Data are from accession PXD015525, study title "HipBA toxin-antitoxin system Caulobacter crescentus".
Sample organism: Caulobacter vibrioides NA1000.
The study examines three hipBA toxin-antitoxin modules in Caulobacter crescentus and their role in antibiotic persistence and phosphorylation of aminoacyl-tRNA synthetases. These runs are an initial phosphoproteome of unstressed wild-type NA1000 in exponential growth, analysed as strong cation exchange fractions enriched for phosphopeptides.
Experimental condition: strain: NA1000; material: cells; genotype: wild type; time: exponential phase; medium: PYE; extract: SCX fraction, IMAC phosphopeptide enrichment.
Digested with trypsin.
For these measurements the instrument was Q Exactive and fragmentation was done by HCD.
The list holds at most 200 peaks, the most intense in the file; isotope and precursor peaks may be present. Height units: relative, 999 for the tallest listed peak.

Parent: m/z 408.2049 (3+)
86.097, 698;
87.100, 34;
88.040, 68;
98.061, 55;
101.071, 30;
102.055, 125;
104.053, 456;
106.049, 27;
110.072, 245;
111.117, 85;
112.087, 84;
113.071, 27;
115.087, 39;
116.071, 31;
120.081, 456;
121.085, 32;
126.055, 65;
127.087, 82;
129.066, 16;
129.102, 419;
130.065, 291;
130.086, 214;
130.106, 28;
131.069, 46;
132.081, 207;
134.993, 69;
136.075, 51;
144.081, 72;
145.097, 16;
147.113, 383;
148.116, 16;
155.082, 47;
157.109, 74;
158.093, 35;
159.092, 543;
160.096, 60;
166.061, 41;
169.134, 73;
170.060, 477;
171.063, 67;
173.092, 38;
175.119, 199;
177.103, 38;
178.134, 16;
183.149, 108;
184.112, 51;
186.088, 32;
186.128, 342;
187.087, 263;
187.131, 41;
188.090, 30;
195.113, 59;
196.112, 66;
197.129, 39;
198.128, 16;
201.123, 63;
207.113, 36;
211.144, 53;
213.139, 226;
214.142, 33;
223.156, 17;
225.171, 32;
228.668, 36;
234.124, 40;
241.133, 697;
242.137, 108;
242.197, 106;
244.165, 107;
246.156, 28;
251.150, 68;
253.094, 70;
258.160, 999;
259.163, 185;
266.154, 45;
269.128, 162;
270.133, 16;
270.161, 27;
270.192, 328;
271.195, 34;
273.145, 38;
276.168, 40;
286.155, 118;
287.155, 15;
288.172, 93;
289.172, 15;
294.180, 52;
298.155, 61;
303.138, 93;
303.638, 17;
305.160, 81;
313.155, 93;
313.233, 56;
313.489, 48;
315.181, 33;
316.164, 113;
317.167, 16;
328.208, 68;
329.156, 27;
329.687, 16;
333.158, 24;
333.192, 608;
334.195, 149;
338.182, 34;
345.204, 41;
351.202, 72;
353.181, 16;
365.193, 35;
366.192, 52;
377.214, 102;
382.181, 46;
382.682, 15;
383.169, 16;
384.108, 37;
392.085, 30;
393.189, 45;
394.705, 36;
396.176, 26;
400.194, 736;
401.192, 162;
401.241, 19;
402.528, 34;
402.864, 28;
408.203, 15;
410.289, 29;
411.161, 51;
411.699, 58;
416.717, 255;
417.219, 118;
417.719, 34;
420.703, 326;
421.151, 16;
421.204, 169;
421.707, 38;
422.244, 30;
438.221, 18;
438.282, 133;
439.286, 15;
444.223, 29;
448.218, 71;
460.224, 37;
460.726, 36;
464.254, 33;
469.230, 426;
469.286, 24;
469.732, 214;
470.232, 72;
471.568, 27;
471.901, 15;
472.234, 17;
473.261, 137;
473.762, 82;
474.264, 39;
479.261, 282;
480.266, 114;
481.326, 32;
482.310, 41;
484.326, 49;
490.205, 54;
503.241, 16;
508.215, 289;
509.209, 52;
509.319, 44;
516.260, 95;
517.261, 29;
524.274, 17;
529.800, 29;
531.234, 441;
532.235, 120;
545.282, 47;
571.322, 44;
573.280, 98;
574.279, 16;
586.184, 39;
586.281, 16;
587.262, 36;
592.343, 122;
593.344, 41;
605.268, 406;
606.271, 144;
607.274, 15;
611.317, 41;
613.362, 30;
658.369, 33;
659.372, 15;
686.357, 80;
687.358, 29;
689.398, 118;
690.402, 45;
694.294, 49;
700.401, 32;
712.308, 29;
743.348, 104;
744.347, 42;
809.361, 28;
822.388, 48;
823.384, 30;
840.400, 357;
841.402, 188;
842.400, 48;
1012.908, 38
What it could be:
1) WVPPGTHDWK: confident, 99%
Calculated mass: 1221.5931 Da
Precursor error: -0.2 ppm
Share of listed intensity explained: 37%
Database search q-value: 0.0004
Organism: Caulobacter vibrioides
Order not shown by the fragments: W1-V2, G5-H7
Fragment ions: 147.113 y1 +K, 333.192 y2 +W, 448.218 y3 +D, 743.348 y6 +GTH, 840.400 y7 +P, 420.703 y7^2+, 469.230 y8^2+ +P, 313.155 y8^3+, 286.155 b2 +WV, 129.102 y1-H2O, 130.086 y1-NH3, 315.181 y2-H2O, 316.164 y2-NH3, 822.388 y7-H2O, 411.699 y7-H2O^2+, 460.224 y8-H2O^2+, 258.160 a2, 402.528 precursor-NH3^3+, 408.203 precursor^3+, 353.181 PPGT internal, 393.189 PGTH internal, 411.161 GTHD internal, 508.215 PGTHD internal, 605.268 PPGTHD internal, 694.294 PGTHDW internal, 88.040 imm. D, 110.072 imm. H, 159.092 imm. W, 130.106 y1-H2O 13C, 148.116 y1 13C, 160.096 imm. W 13C, 259.163 a2 13C, 313.489 y8^3+ 13C, 317.167 y2-NH3 13C, 334.195 y2 13C, 402.864 precursor-NH3^3+ 13C, 421.204 y7^2+ 13C, 421.707 y7^2+ 13C2, 460.726 y8-H2O^2+ 13C, 469.732 y8^2+ 13C, 470.232 y8^2+ 13C2, 606.271 PPGTHD internal 13C, 607.274 PPGTHD internal 13C2, 744.347 y6 13C, 823.384 y7-H2O 13C, 841.402 y7 13C, 842.400 y7 13C2
Further peaks fit a co-eluting peptide: RGADMPLGAGFK/3 at m/z 407.21, with 294.180 y2, 351.202 y3, 400.194 b4, 479.261 y5, 531.234 b5, 592.343 y6, 689.398 y7